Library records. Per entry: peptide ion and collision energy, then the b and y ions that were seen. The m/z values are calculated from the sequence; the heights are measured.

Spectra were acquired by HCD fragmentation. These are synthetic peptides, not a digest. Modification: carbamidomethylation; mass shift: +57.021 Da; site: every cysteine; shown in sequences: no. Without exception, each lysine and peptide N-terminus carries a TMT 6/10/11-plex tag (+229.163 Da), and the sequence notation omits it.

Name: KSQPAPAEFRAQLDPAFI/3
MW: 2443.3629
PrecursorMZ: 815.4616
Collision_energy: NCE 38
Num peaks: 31
132.102 6 y(1)
279.170 29 y(2)
294.218 5 b(1)(2+)
337.734 12 b(2)(2+)
350.207 1 y(3)
401.763 100 b(3)(2+)
447.260 6 y(4)
450.289 21 b(4)(2+)
485.808 66 b(5)(2+)
534.334 3 b(6)(2+)
569.853 7 b(7)(2+)
587.428 12 b(1)
634.374 19 b(8)(2+)
674.460 6 b(2)
707.908 3 b(9)(2+)
773.407 3 y(14)(2+)
785.959 3 b(10)(2+)
802.519 15 b(3)
821.477 2 b(11)(2+)
885.507 7 b(12)(2+)
942.049 4 b(13)(2+)
970.609 8 b(5)
999.562 52 b(14)(2+)
1048.089 3 b(15)(2+)
1083.607 11 b(16)(2+)
1177.636 2 y(10)
1267.741 2 b(8)
1306.679 1 y(11)
1377.716 1 y(12)
1474.769 8 y(13)
1642.859 2 y(15)

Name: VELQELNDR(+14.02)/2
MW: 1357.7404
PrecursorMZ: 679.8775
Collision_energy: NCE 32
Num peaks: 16
189.135 100 y(1)
304.162 4 y(2)
329.239 34 b(1)
418.204 3 y(3)
458.281 32 b(2)
531.289 19 y(4)
571.365 19 b(3)
660.331 8 y(5)
699.424 23 b(4)
788.390 9 y(6)
828.466 31 b(5)
901.474 16 y(7)
941.551 12 b(6)
1030.516 22 y(8)
1055.593 5 b(7)
1170.620 34 b(8)

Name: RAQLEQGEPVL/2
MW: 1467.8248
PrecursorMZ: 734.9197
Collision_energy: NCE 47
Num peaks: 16
132.102 11 y(1)
231.170 45 y(2)
328.223 22 y(3)
386.271 53 b(1)
414.250 100 b(5)(2+)
457.308 33 b(2)
478.280 75 b(6)(2+)
506.790 62 b(7)(2+)
571.312 27 b(8)(2+)
585.367 34 b(3)
619.838 8 b(9)(2+)
698.451 17 b(4)
827.494 64 b(5)
955.552 14 b(6)
1012.574 22 b(7)
1141.616 16 b(8)

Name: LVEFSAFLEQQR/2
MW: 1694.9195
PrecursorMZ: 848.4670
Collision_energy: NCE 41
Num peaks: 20
175.119 54 y(1)
303.178 12 y(2)
343.254 100 b(1)
431.236 36 y(3)
442.323 42 b(2)
560.279 9 y(4)
571.365 53 b(3)
673.363 8 y(5)
718.434 20 b(4)
805.466 31 b(5)
820.431 8 y(6)
876.503 41 b(6)
891.468 8 y(7)
978.500 12 y(8)
1023.571 21 b(7)
1125.569 19 y(9)
1136.655 5 b(8)
1254.611 12 y(10)
1265.698 3 b(9)
1353.680 15 y(11)

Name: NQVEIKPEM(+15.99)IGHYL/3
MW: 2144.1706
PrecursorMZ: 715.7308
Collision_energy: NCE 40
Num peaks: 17
132.102 2 y(1)
295.165 10 y(2)
344.213 18 b(1)
432.224 7 y(3)
472.272 33 b(2)
489.246 3 y(4)
571.340 18 b(3)
585.866 100 b(6)(2+)
602.330 28 y(5)
634.392 4 b(7)(2+)
698.914 68 b(8)(2+)
700.383 37 b(4)
772.431 13 b(9)(2+)
813.467 19 b(5)
828.973 2 b(10)(2+)
857.484 4 b(11)(2+)
1170.725 2 b(6)

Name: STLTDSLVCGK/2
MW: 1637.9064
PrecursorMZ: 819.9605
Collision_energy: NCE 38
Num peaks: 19
317.202 43 b(1)
376.276 76 y(1)
418.250 56 b(2)
433.297 49 y(2)
531.334 30 b(3)
593.328 100 y(3)
632.382 23 b(4)
692.396 45 y(4)
747.409 98 b(5)
805.480 22 y(5)
834.441 57 b(6)
892.512 62 y(6)
947.525 48 b(7)
1007.539 23 y(7)
1046.593 36 b(8)
1108.587 29 y(8)
1206.624 12 b(9)
1221.671 7 y(9)
1322.719 9 y(10)

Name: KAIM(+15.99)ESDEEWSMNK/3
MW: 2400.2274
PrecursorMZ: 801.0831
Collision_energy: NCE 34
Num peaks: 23
294.218 8 b(1)(2+)
329.736 13 b(2)(2+)
376.276 38 y(1)
386.278 25 b(3)(2+)
459.796 8 b(4)(2+)
490.319 54 y(2)
524.317 10 b(5)(2+)
567.833 4 b(6)(2+)
587.428 8 b(1)
621.359 42 y(3)
625.347 33 b(7)(2+)
658.465 6 b(2)
689.868 25 b(8)(2+)
708.391 100 y(4)
754.389 38 b(9)(2+)
771.549 12 b(3)
847.429 6 b(10)(2+)
890.945 6 b(11)(2+)
894.471 35 y(5)
1023.513 10 y(6)
1152.556 10 y(7)
1267.583 4 y(8)
1354.615 4 y(9)

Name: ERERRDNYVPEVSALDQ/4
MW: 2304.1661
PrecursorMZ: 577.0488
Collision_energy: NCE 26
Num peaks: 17
147.076 30 y(1)
262.103 35 y(2)
375.187 3 y(3)
483.258 2 b(9)(3+)
536.296 3 b(6)(2+)
558.623 8 b(11)(3+)
591.646 19 b(12)(3+)
620.657 17 b(13)(3+)
644.336 81 b(14)(3+)
682.031 35 b(15)(3+)
720.373 100 b(16)(3+)
724.384 3 b(9)(2+)
837.431 2 b(11)(2+)
886.966 2 b(12)(2+)
930.482 2 b(13)(2+)
957.489 2 y(9)
966.000 19 b(14)(2+)

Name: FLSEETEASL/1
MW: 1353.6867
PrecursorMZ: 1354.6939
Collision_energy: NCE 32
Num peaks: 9
377.239 82 b(1)
490.323 76 b(2)
577.355 46 b(3)
706.397 67 b(4)
835.440 97 b(5)
936.488 55 b(6)
1065.530 100 b(7)
1136.567 65 b(8)
1223.599 30 b(9)

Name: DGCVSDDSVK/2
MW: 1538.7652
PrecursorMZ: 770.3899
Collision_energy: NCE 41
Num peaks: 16
345.197 73 b(1)
376.276 100 y(1)
402.219 20 b(2)
475.344 21 y(2)
562.249 85 b(3)
562.376 63 y(3)
661.318 36 b(4)
677.403 33 y(4)
748.350 15 b(5)
792.430 18 y(5)
863.377 49 b(6)
879.462 25 y(6)
978.404 76 b(7)
1065.436 27 b(8)
1164.504 11 b(9)
1195.583 18 y(9)

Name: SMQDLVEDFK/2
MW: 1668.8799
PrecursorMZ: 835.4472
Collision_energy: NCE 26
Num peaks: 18
317.202 12 b(1)
376.276 16 y(1)
448.243 11 b(2)
523.344 100 y(2)
576.301 12 b(3)
638.371 18 y(3)
691.328 56 b(4)
767.414 21 y(4)
804.412 15 b(5)
866.482 13 y(5)
903.481 17 b(6)
979.566 37 y(6)
1032.523 12 b(7)
1094.593 7 y(7)
1147.550 59 b(8)
1222.652 6 y(8)
1294.619 6 b(9)
1353.692 5 y(9)

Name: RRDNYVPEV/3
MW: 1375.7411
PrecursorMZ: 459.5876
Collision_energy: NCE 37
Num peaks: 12
118.086 37 y(1)
247.129 3 y(2)
271.690 9 b(2)(2+)
329.203 15 b(3)(2+)
344.182 12 y(3)
386.225 55 b(4)(2+)
386.271 4 b(1)
467.756 100 b(5)(2+)
517.291 86 b(6)(2+)
565.817 10 b(7)(2+)
630.338 29 b(8)(2+)
934.506 3 b(5)